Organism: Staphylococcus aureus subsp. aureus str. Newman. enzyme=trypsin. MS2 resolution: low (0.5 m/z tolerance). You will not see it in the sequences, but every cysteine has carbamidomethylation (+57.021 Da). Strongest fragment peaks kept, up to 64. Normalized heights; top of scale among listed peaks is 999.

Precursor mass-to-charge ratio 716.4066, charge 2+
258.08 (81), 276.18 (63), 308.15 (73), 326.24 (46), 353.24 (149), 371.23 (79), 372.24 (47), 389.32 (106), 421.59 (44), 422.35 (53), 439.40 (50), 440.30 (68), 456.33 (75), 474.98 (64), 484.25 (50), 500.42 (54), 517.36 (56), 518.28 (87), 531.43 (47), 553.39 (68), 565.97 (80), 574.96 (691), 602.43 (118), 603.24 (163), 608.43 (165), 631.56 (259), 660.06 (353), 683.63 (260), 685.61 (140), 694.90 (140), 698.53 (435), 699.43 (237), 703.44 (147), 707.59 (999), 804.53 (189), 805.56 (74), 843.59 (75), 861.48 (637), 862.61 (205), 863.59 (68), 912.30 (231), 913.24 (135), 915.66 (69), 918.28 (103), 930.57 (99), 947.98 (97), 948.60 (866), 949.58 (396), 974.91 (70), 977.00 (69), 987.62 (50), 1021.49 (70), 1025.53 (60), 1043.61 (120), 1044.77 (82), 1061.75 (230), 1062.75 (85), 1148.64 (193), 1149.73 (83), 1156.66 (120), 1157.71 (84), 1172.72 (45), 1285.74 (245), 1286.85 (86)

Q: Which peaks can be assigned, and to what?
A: 276.18 -> y2 +EK, 389.32 -> y3 +L, 518.28 -> y4 +E, 703.44 -> y6 +GK, 804.53 -> y7 +T, 861.48 -> y8 +G, 948.60 -> y9 +S, 474.98 -> y9^2+, 1061.75 -> y10 +L, 531.43 -> y10^2+, 1148.64 -> y11 +S, 574.96 -> y11^2+, 631.56 -> y12^2+ +I, 660.06 -> y13^2+ +G, 484.25 -> b5, 1043.61 -> b11, 1156.66 -> b12 +L, 1285.74 -> b13 +E, 500.42 -> y4-18, 843.59 -> y8-18, 422.35 -> y8-18^2+, 930.57 -> y9-18, 565.97 -> y11-18^2+, 353.24 -> b4-18, 553.39 -> b6-18, 1025.53 -> b11-18, 456.33 -> a5, 707.59 -> parent-18^2+, 805.56 -> y7 13C, 862.61 -> y8 13C, 949.58 -> y9 13C, 1044.77 -> b11 13C, 1062.75 -> y10 13C, 1149.73 -> y11 13C, 1157.71 -> b12 13C, 1286.85 -> b13 13C

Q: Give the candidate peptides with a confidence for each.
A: LGISLSGTGKELEK
ID confidence: 99%
Alternatives: none

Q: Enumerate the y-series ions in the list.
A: y2, y3, y4, y6, y7, y8, y9, y10, y11, y12 and y13.

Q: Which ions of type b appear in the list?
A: b5, b11, b12 and b13.

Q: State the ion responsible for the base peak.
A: m/z 707.59 corresponds to parent-18^2+, i.e. the whole peptide after loss of water.